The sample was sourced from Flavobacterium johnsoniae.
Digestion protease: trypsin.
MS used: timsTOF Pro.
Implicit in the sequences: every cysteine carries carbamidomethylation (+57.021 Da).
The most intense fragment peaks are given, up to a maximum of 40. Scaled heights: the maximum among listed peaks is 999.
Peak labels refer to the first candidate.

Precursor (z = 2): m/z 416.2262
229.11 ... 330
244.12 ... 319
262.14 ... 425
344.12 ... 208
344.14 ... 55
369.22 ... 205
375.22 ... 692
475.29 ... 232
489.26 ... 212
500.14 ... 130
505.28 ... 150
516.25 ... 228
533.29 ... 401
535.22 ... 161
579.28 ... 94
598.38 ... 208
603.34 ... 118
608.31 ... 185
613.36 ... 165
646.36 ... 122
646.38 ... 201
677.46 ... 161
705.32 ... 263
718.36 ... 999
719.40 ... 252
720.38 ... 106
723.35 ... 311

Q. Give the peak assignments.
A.
718.36  y6
375.22  y3
262.14  y2
229.11  b2
603.34  y5

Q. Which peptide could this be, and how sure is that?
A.
- IDEVLDK 0.90